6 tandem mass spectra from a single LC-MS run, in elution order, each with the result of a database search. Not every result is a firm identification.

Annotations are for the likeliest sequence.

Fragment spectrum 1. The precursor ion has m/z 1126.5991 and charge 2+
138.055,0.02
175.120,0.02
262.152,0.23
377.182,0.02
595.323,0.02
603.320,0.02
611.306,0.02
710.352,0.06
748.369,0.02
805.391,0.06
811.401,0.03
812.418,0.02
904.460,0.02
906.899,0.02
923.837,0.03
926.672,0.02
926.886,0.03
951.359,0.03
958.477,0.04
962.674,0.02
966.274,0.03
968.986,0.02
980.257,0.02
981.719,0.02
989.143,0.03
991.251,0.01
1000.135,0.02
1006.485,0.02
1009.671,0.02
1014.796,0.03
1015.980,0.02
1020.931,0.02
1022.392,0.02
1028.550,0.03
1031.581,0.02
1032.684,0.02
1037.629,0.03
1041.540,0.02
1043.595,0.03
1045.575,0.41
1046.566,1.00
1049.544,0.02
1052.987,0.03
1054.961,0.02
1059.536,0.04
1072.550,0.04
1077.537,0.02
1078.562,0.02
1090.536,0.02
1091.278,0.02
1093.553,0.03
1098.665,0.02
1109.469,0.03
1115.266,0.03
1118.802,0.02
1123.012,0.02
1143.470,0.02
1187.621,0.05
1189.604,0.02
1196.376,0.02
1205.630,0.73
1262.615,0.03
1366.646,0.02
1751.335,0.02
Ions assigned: no assignments
Putative IDs: none found

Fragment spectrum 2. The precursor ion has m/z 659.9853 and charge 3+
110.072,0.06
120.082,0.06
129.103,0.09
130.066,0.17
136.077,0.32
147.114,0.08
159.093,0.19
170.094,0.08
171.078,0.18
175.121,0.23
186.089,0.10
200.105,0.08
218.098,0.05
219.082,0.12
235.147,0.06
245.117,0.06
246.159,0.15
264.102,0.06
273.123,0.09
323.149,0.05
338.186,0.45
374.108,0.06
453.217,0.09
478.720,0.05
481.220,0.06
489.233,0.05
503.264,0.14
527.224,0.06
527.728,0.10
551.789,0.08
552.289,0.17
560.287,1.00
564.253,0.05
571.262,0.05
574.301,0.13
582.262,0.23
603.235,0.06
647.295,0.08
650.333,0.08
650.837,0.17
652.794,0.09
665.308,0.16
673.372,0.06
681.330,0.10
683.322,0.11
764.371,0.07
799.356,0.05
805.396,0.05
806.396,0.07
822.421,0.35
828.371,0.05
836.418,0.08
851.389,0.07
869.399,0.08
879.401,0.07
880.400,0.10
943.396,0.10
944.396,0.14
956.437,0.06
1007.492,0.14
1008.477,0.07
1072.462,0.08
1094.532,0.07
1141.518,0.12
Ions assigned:
- y1 +K, 147.114
- b7, 836.418
- b10 +SSM, 1141.518
- b10++, 571.262
- y1-H2O, 129.103
- b8-H2O++, 453.217
- imm. Y, 136.077
Putative IDs:
#1 SRGDRTYSSMATTPSMTK selected as M+1 (possible, 50%)
#2 something else (possible, 50%)

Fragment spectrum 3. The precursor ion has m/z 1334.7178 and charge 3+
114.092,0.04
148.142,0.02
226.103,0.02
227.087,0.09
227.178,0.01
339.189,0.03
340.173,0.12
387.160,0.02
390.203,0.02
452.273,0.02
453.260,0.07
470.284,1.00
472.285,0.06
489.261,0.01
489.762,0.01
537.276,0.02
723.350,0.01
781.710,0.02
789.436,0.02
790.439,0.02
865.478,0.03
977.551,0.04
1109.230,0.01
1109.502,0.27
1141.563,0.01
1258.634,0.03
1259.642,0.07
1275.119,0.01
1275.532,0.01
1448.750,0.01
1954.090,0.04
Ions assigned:
- y13, 1448.750
- y22++, 1259.642
- b2 +LL, 227.178
- b15-H2O++, 789.436
Putative IDs:
#1 LLGVLAESC[+71.0371]GGKWPLWLSPFQVVVIPVGSEQEEYAK selected as M+2 (possible, 40%)
#2 LVAEDIPLLFSLLSDVFPGVQYHRGEM[+15.9949]TALREELK (unlikely, 15%)
#3 LLGVLAESC[+71.0371]GGKWPLWLSPFQ[+0.9840]VVVIPVGSEQEEYAK selected as M+1 (unlikely, 5%)
#4 something else (possible, 40%)

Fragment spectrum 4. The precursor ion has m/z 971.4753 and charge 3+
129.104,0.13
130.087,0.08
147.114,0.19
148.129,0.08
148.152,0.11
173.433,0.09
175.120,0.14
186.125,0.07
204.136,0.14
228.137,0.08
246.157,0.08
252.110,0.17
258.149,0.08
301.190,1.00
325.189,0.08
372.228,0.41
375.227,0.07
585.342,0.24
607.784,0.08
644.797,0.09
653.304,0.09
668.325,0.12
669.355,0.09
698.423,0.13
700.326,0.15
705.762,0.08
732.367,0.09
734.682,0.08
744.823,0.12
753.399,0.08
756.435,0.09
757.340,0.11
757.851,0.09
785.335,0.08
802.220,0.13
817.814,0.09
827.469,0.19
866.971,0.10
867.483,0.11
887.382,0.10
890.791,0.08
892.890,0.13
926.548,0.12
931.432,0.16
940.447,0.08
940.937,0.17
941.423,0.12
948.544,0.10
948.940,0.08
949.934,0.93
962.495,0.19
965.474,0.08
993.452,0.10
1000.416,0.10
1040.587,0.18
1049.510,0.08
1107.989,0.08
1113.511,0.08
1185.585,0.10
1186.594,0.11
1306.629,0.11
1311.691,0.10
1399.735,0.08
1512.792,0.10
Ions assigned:
- y1 +K, 147.114
- y2 +G, 204.136
- y3 +P, 301.190
- y4 +A, 372.228
- y6 +NV, 585.342
- y7 +I, 698.423
- y8 +E, 827.469
- y9 +V, 926.548
- y10 +N, 1040.587
- y13 +GDV, 1311.691
- b2 +NH, 252.110
- b6, 785.335
- b8 +SQ, 1000.416
- b9 +L, 1113.511
- b10++ +T, 607.784
- b12++ +GQ, 700.326
- b13++ +N(+0.98), 757.851
- b16++ +SGD, 887.382
- b20++, 1107.989
- b24++, 1306.629
- y1-H2O, 129.104
- y1-NH3, 130.087
- y2-H2O, 186.125
- b9-CH4SO, 1049.510
- a6, 757.340
- prec-H2O+++, 965.474
- internal-IN, 228.137
- internal-KE, 258.149
- internal-VAPG, 325.189
Putative IDs:
#1 NHKEEM(+15.99)SQLTGQN(+0.98)SGDVNVEINVAPGK (likely, 70%)
#2 NHKEEM(+15.99)SQLTGQNSGDVNVEINVAPGK selected as M+1 (unlikely, 20%)

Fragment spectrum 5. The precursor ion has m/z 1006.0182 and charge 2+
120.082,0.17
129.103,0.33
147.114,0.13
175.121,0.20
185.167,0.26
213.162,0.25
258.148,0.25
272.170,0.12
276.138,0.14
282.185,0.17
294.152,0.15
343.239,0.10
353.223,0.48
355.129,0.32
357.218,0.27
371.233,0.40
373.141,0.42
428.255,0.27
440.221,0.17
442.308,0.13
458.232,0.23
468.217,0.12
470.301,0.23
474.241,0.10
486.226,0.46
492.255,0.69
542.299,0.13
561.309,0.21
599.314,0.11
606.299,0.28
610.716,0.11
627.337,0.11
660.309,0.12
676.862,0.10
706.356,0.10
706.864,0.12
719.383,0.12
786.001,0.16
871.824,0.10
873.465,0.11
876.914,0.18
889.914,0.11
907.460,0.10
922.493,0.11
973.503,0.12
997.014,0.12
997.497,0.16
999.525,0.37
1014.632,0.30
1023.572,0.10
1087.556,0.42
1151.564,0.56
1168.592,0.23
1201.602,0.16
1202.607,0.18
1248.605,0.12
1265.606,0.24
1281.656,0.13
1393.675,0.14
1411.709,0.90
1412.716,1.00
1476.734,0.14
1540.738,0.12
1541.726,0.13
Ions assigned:
- y1 +R, 175.121
- y5, 561.309
- y9, 907.460
- y15, 1541.726
- b3 +KDL, 357.218
- b4 +L, 470.301
- a4, 442.308
- prec-H2O++, 997.014
- prec-NH3++, 997.497
Putative IDs:
#1 KDLLGYLN(+0.98)GEASTSASIDR (possible, 45%)
#2 something else (possible, 55%)

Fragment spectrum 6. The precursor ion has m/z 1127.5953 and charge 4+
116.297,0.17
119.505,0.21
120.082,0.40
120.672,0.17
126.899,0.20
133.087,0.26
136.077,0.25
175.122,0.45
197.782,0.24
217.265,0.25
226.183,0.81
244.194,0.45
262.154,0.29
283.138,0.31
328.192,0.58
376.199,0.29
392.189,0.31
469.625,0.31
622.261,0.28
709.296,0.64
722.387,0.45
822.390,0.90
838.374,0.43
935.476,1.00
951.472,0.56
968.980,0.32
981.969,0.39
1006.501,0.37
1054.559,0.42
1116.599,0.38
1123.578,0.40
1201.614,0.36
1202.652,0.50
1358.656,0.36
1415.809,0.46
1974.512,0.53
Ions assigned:
- y1 +R, 175.122
- y2 +S, 262.154
- y3 +N, 376.199
- y6 +SMD, 709.296
- y7 +L, 822.390
- y8 +I, 935.476
- y25+++, 951.472
- b3 +VDL, 328.192
- b9, 1054.559
- b10 +F, 1201.614
- internal-LYD, 392.189
- imm. F, 120.082
- imm. Y, 136.077
Putative IDs:
#1 VDLLNQEIEFLKVLYDAEISQIH(+15.99)QSVTDTNVILSMDNSR selected as M+1 (likely, 65%)
#2 VDLLNQEIEFLKVLYDAEISQIHQSVTDTNVILSM(+15.99)DNSR selected as M+1 (unlikely, 25%)
#3 something else (unlikely, 10%)

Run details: Sample species: Homo sapiens. RNA pulldown proteins separated by SDS-PAGE, Coomassie stained, in-gel trypsin digested, ZipTip C18 desalted, analysed by LC-MS/MS on an Orbitrap Fusion in positive mode; searched with Proteome Discoverer 2.1. The sample: strain: A431; extract: RNA pulldown, in-gel tryptic digest. Proteolysis was carried out with trypsin. MS2 spectra: HCD, acquired on Orbitrap Fusion.